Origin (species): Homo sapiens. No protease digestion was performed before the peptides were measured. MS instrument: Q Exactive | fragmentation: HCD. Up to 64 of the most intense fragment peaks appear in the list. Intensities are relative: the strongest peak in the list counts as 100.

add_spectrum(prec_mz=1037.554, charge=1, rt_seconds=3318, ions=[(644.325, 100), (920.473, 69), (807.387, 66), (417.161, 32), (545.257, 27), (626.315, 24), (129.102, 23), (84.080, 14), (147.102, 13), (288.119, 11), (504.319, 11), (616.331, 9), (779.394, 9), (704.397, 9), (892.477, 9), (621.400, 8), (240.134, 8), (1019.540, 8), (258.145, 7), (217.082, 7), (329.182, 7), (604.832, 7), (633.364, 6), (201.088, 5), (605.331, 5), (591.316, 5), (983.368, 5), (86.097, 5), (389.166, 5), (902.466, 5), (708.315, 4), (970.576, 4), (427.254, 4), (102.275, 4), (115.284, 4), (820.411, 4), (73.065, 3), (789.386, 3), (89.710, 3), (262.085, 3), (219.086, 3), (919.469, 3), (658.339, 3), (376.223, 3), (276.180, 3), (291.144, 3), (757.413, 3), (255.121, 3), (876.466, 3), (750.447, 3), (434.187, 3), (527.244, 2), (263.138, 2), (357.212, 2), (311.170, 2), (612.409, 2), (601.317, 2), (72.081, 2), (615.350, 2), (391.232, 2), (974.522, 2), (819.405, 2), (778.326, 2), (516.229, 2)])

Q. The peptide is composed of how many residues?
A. The peptide has 9 residues.

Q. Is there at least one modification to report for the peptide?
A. Negative.

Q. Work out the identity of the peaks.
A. 621.400 [y5], 750.447 [y6 +E], 217.082 [b2 +SE], 288.119 [b3 +A], 417.161 [b4 +E], 545.257 [b5 +K], 644.325 [b6 +V], 807.387 [b7 +Y], 920.473 [b8 +I], 376.223 [y3-H2O], 527.244 [b5-H2O], 626.315 [b6-H2O], 902.466 [b8-H2O], 389.166 [a4], 616.331 [a6], 779.394 [a7], 892.477 [a8], 1019.540 [p-H2O], 201.088 [EA internal], 240.134 [EK-H2O internal], 258.145 [EK internal], 263.138 [VY internal], 311.170 [AEK-H2O internal], 329.182 [AEK internal], 357.212 [EKV internal], 391.232 [KVY internal], 504.319 [KVYI internal], 72.081 [imm(V)], 84.080 [imm(K-NH3)], 86.097 [imm(L/I)]

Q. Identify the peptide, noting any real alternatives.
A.
  SEAEKVYIV, probability 99%

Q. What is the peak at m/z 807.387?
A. The ion at m/z 807.387 is b7, corresponding to the first 7 residues (SEAEKVY), charge 1+.

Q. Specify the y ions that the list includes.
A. y5 and y6.